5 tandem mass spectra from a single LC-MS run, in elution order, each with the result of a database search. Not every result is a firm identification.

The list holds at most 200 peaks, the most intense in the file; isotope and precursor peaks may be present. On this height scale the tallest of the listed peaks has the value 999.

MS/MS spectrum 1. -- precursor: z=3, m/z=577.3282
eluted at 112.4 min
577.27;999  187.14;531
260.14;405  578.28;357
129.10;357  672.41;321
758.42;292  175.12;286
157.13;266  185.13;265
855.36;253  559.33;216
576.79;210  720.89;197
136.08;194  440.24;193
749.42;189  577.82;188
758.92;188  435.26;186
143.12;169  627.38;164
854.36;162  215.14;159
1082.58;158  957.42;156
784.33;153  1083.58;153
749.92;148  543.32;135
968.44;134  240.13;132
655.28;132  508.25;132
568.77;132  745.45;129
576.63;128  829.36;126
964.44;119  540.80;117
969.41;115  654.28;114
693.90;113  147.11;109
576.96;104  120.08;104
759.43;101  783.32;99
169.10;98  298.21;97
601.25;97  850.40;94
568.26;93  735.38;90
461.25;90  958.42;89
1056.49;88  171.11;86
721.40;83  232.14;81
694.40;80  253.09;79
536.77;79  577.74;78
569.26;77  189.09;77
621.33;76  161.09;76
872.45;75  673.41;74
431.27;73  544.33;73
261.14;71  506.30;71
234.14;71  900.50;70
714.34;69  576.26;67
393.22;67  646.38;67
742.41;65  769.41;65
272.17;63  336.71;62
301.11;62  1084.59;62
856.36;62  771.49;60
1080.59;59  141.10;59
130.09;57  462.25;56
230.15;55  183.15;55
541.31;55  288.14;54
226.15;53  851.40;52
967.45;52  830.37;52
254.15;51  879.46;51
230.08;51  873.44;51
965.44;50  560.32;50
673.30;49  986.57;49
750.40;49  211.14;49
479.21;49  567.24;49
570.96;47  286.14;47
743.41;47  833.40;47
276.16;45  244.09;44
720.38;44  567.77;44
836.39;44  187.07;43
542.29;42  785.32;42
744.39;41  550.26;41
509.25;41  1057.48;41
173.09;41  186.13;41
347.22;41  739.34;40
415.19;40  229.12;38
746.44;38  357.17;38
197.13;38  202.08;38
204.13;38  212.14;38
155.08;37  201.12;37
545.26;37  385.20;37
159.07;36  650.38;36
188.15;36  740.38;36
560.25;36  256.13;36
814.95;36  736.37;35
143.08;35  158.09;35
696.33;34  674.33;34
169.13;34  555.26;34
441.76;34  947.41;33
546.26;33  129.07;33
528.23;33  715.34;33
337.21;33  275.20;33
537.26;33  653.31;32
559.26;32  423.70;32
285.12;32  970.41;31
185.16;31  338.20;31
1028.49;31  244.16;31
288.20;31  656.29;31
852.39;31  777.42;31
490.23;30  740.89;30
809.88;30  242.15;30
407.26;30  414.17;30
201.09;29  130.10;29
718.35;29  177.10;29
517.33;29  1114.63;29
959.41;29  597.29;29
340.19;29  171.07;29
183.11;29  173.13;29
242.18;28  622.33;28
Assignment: TLESK(cam)QQIVEELKK
Probability: 0.70
Fragment annotation: 187.14 a2+ | 129.10 y1-H2O+ | 758.42 y12++ | 749.42 y12-H2O++ | 758.92 y12++ iso1 | 215.14 b2+ | 749.92 y12-H2O++ iso1 | 745.45 y6+ | 693.90 y11++ | 147.11 y1+ | 759.43 y12++ iso2 | 694.40 y11++ iso1 | 872.45 b7+ | 646.38 y5+ | 130.09 y1-NH3+ | 744.39 b6+ | 197.13 b2-H2O+ | 650.38 y10++ | 188.15 a2+ iso1 | 814.95 y13++ | 275.20 y2+ | 130.10 y1-H2O+ iso1 | 517.33 y4+ | 1114.63 y9+

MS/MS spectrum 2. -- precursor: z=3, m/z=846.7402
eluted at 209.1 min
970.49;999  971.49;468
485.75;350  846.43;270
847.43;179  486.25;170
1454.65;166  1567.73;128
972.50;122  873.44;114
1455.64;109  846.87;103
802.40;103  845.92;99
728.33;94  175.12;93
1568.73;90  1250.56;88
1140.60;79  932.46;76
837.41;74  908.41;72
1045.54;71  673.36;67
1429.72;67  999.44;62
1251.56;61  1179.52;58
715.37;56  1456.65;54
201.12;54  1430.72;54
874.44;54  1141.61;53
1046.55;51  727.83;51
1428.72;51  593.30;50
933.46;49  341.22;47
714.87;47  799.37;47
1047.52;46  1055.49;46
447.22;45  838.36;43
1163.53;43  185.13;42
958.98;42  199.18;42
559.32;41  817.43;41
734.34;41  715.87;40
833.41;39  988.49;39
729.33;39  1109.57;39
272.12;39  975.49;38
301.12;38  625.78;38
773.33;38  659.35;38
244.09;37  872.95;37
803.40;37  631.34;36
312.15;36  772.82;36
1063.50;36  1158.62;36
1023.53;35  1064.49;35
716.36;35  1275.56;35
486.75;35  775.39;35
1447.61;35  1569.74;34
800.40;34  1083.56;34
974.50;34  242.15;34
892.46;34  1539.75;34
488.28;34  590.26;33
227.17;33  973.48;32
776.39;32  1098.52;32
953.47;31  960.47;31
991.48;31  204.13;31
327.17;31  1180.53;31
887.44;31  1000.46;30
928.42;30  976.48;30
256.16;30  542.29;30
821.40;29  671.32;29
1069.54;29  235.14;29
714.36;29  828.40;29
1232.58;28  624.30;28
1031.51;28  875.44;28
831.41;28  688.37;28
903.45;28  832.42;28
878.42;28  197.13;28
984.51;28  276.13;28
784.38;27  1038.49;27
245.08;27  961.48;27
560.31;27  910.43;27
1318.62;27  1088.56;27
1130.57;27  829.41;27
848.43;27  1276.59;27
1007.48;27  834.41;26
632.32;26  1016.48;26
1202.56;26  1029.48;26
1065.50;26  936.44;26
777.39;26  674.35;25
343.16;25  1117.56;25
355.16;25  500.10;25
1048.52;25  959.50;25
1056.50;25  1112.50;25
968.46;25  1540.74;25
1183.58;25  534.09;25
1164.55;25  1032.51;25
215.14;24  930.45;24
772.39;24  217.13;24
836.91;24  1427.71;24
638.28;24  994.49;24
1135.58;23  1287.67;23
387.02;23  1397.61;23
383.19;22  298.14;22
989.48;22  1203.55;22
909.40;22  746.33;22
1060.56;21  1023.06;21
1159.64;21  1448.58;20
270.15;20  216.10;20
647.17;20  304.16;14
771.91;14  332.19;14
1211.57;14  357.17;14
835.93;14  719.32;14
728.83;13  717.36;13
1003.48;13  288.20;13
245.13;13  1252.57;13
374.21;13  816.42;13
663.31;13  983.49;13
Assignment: GDAVLHPMGWDAFGLPAENAAIER via the M+1 peak
Probability: 0.90
Fragment annotation: 970.49 y9+ | 971.49 y9+ iso1 | 485.75 y9++ | 486.25 y9++ iso1 | 1454.65 b14+ | 1567.73 b15+ | 972.50 y9+ iso2 | 873.44 y8+ | 1455.64 b14+ iso1 | 802.40 y7+ | 728.33 b14++ iso1 | 175.12 y1+ | 1568.73 b15+ iso1 | 1250.56 b12+ | 1140.60 y11+ | 673.36 y6+ | 1251.56 b12+ iso1 | 1179.52 b11+ | 1456.65 b14+ iso2 | 874.44 y8+ iso1 | 1141.61 y11+ iso1 | 727.83 b14++ | 593.30 b6+ | 185.13 internal-AI | 559.32 y5+ | 625.78 b12++ | 244.09 b3+ | 486.75 y9++ iso2 | 1569.74 b15+ iso2 | 1083.56 y10+ | 488.28 y4+ | 590.26 b11++ | 953.47 y9-NH3+ | 256.16 internal-AAI | 542.29 y10++ | 821.40 b8+ | 875.44 y8+ iso2 | 878.42 b9+ | 276.13 internal-AFG | 784.38 b15++ | 1016.48 b20-H2O++ | 343.16 b4+ | 1287.67 y12+ | 1397.61 b13+ | 298.14 internal-PAE | 216.10 a3+ | 304.16 y2+ | 728.83 b14++ iso2 | 1252.57 b12+ iso2

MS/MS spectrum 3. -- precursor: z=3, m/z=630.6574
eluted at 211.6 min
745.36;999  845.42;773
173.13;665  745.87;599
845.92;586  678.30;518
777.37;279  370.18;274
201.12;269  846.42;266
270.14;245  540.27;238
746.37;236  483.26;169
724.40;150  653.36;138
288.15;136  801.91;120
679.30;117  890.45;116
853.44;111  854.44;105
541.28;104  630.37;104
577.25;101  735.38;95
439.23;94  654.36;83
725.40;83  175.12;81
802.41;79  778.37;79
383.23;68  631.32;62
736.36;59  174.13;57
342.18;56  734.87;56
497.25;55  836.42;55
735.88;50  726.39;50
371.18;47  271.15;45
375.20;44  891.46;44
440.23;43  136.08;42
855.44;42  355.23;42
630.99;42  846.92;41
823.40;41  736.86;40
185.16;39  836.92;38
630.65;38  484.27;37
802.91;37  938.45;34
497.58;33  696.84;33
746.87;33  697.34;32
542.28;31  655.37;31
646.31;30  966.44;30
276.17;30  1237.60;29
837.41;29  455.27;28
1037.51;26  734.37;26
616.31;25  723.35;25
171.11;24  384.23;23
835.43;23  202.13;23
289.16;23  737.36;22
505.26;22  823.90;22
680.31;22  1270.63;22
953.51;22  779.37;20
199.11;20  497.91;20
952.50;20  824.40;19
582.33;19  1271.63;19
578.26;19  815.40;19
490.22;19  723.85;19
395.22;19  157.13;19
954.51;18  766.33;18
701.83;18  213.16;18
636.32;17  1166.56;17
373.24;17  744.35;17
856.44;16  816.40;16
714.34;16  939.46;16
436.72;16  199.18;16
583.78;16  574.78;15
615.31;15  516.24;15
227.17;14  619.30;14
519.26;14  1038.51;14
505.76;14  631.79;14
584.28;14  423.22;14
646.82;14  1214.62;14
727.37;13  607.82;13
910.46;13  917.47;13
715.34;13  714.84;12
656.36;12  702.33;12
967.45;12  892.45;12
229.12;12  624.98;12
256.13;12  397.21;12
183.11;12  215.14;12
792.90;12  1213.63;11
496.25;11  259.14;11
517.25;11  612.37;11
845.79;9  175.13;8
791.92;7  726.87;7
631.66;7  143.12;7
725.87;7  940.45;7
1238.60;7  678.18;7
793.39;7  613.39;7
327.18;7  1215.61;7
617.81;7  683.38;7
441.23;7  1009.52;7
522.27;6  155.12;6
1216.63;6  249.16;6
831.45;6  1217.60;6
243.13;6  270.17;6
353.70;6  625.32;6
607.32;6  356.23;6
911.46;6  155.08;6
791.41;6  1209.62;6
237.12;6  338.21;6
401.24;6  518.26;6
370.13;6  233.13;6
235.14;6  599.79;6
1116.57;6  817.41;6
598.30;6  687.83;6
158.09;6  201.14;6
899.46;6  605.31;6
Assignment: no reliable match

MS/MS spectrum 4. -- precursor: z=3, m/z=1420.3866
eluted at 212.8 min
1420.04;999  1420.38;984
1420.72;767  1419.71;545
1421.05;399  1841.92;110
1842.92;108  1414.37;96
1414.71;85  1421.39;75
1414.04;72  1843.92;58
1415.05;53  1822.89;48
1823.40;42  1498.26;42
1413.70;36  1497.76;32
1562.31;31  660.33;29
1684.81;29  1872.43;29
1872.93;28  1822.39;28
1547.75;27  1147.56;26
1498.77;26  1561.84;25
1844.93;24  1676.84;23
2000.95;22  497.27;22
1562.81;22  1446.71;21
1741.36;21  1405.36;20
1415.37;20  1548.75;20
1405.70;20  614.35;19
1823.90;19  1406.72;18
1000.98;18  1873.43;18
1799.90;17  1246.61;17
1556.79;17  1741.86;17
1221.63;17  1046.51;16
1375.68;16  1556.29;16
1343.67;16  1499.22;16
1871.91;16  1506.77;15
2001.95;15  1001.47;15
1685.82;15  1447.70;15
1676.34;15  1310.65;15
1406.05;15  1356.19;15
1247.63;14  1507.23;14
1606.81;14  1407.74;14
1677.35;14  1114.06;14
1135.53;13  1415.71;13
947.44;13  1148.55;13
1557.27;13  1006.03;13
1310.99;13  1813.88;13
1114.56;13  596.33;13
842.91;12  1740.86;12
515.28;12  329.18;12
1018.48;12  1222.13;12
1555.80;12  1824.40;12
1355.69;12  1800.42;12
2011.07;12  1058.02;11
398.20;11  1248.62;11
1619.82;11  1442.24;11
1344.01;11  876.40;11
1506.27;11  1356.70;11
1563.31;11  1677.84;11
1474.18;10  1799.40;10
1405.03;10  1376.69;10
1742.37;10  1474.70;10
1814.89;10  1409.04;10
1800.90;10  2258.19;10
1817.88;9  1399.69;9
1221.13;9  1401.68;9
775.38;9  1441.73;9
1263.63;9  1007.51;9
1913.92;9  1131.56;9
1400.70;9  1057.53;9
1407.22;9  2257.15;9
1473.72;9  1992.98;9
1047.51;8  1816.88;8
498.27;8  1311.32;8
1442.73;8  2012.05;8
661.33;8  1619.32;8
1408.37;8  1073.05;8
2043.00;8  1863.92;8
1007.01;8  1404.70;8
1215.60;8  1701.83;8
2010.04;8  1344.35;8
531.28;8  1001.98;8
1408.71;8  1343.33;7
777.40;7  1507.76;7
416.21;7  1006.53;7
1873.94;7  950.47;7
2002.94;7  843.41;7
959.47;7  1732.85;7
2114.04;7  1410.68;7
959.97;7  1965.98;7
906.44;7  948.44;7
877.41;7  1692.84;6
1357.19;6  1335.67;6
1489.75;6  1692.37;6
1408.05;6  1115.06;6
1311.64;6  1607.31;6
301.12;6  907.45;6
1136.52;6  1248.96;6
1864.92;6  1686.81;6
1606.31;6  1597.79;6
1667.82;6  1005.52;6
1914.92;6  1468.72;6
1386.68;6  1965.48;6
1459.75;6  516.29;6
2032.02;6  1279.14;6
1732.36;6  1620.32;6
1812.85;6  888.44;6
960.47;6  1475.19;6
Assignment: TQVSVVYENDKPVEIDTILISTQHTAEVTGLTDEQEVR via the M+2 peak
Probability: 0.99
Fragment annotation: 1420.04 prec+++ iso1 | 1420.38 prec+++ iso2 | 1420.72 prec+++ iso3 | 1419.71 prec+++ | 1414.37 prec-H2O+++ iso2 | 1414.71 prec-H2O+++ iso3 | 1414.04 prec-H2O+++ iso1 | 1822.89 y32++ iso1 | 1823.40 y32++ iso2 | 1498.26 y27++ iso1 | 1413.70 prec-H2O+++ | 1497.76 y27++ | 660.33 y5+ | 1684.81 y15+ | 1872.43 y33++ iso1 | 1872.93 y33++ iso2 | 1822.39 y32++ | 1547.75 y14+ | 1147.56 y10+ | 1561.84 y28++ | 1676.84 y30++ iso1 | 2000.95 y18+ | 497.27 b5-H2O+ | 1446.71 y13+ | 1741.36 y31++ iso1 | 1548.75 y14+ iso1 | 614.35 b6+ | 1823.90 y32++ iso3 | 1000.98 y18++ | 1873.43 y33++ iso3 | 1799.90 b33++ iso1 | 1246.61 y11+ | 1556.79 b28++ iso2 | 1741.86 y31++ iso2 | 1221.63 y22++ iso1 | 1046.51 y9+ | 1375.68 y12+ | 1556.29 b28++ iso1 | 1871.91 y33++ | 1506.77 b27++ iso1 | 2001.95 y18+ iso1 | 1001.47 y18++ iso1 | 1685.82 y15+ iso1 | 1447.70 y13+ iso1 | 1676.34 y30++ | 1356.19 b24++ iso1 | 1247.63 y11+ iso1 | 1606.81 b29++ iso1 | 1677.35 y30++ iso2 | 1114.06 y20++ | 1135.53 b10+ | 1148.55 y10+ iso1 | 1813.88 y32-NH3++ | 1114.56 y20++ iso1 | 596.33 b6-H2O+ | 842.91 y15++ | 1740.86 y31++ | 515.28 b5+ | 329.18 b3+ | 1222.13 y22++ iso2 | 1555.80 b28++ | 1355.69 b24++ | 1800.42 b33++ iso2 | 1058.02 y19++ iso1 | 398.20 b4-H2O+ | 1619.82 y29++ iso1 | 1442.24 b26++ iso1 | 876.40 y7+ | 1506.27 b27++ | 1356.70 b24++ iso2 | 1677.84 y30++ iso3 | 1799.40 b33++ | 1376.69 y12+ iso1 | 1742.37 y31++ iso3 | 1800.90 b33++ iso3 | 1817.88 b16+ iso1 | 1399.69 y25++ | 1221.13 y22++ | 1441.73 b26++ | 1263.63 b11+ | 1007.51 b18-H2O++ iso1 | 1913.92 y17+ | 1057.53 y19++ | 2257.15 b20+ | 1047.51 y9+ iso1 | 1816.88 b16+ | 498.27 b5-H2O+ iso1 | 1442.73 b26++ iso2 | 661.33 y5+ iso1 | 1619.32 y29++ | 1863.92 b34++ | 1007.01 b18-H2O++ | 1701.83 b15+ | 531.28 y4+ | 1001.98 y18++ iso2 | 777.40 b7+ | 416.21 b4+ | 950.47 b17-H2O++ | 2002.94 y18+ iso2 | 843.41 y15++ iso1 | 959.47 b17++ | 1732.85 y31-NH3++ iso1 | 2114.04 y19+ | 959.97 b17++ iso1 | 906.44 b8+ | 877.41 y7+ iso1 | 1357.19 b24++ iso3 | 1115.06 y20++ iso2 | 1607.31 b29++ iso2 | 907.45 b8+ iso1 | 1686.81 y15+ iso2 | 1606.31 b29++ | 1597.79 b29-NH3++ | 1667.82 y15-NH3+ | 1914.92 y17+ iso1 | 1459.75 b13+ | 516.29 b5+ iso1 | 1732.36 y31-NH3++ | 1620.32 y29++ iso2 | 1812.85 y16+ | 888.44 b8-H2O+ | 960.47 b17++ iso2

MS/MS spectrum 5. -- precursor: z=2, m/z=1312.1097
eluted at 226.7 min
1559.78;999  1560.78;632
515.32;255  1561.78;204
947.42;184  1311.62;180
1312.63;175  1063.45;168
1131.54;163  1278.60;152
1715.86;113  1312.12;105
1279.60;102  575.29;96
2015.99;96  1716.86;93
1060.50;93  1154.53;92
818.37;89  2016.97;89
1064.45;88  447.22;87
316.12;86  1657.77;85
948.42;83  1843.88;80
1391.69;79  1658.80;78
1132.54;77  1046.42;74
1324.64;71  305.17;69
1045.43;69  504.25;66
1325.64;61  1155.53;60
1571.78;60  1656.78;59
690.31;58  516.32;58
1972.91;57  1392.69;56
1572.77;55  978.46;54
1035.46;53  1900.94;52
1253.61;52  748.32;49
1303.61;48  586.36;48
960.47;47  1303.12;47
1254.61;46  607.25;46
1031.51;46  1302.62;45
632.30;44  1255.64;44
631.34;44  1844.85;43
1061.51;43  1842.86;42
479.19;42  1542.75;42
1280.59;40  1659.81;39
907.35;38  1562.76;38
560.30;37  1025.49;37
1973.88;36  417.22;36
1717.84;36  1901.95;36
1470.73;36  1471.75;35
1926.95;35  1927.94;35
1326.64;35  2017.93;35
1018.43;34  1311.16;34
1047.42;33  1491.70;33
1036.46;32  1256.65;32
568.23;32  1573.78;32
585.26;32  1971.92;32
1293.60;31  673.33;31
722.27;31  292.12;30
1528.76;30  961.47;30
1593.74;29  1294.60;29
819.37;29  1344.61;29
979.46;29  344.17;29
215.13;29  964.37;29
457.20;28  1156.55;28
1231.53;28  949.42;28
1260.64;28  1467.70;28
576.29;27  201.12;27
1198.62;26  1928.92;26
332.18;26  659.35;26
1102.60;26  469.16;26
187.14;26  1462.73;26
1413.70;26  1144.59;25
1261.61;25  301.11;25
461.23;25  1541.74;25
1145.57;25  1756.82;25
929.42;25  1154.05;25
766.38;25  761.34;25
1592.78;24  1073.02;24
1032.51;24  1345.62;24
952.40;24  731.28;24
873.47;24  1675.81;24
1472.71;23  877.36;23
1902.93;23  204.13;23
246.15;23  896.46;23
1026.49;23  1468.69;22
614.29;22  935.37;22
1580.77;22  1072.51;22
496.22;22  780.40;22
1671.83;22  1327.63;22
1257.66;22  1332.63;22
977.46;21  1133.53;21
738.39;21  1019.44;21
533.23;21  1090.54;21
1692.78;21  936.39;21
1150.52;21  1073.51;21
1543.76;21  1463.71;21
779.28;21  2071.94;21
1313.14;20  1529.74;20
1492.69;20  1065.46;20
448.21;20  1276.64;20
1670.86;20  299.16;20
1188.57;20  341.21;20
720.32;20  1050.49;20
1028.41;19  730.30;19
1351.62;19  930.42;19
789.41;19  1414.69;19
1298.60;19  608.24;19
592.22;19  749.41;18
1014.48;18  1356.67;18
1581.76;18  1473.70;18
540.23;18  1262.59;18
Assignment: WEYQN(deam)GQGVPALFAIEQDASGNAR via the M+1 peak
Probability: 0.90
Fragment annotation: 1559.78 y15+ | 1560.78 y15+ iso1 | 1561.78 y15+ iso2 | 947.42 y9+ | 1063.45 b9+ | 1131.54 y11+ | 1278.60 y12+ | 1715.86 y17+ | 1279.60 y12+ iso1 | 575.29 y6+ | 2015.99 y20+ | 1716.86 y17+ iso1 | 1060.50 y10+ | 818.37 y8+ | 1064.45 b9+ iso1 | 1657.77 b15-H2O+ | 948.42 y9+ iso1 | 1391.69 y13+ | 1658.80 b15-NH3+ | 1132.54 y11+ iso1 | 1046.42 b9-NH3+ | 1045.43 b9-H2O+ | 504.25 y5+ | 690.31 y7+ | 1392.69 y13+ iso1 | 1900.94 y19+ | 1303.61 prec-H2O++ iso2 | 1303.12 prec-H2O++ iso1 | 607.25 b4+ | 1302.62 prec-H2O++ | 1061.51 y10+ iso1 | 479.19 b3+ | 1542.75 y15-NH3+ | 1280.59 y12+ iso2 | 1659.81 b15-NH3+ iso1 | 907.35 b7+ | 417.22 y4+ | 1901.95 y19+ iso1 | 1047.42 b9-NH3+ iso1 | 1491.70 b13+ | 722.27 b5+ | 819.37 y8+ iso1 | 1344.61 b12+ | 964.37 b8+ | 1231.53 b11+ | 949.42 y9+ iso2 | 576.29 y6+ iso1 | 1462.73 y14+ | 1541.74 y15-H2O+ | 929.42 y9-H2O+ | 1154.05 y22++ | 1073.02 y21++ iso1 | 1345.62 b12+ iso1 | 1675.81 b15+ | 1072.51 y21++ | 780.40 y15++ | 1133.53 y11+ iso2 | 1073.51 y21++ iso2 | 1543.76 y15-NH3+ iso1 | 1492.69 b13+ iso1 | 1065.46 b9+ iso2 | 930.42 y9-H2O+ iso1

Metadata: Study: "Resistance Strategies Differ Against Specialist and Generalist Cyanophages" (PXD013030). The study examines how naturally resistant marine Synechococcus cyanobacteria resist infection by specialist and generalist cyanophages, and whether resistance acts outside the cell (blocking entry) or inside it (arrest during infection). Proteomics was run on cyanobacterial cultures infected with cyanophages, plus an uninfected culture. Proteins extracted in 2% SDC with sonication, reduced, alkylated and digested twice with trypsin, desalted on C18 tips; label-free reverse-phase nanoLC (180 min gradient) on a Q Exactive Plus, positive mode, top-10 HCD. Experimental condition: organism: Synechococcus; treatment: cyanophage infection. The digestion used trypsin. Fragmentation technique: HCD.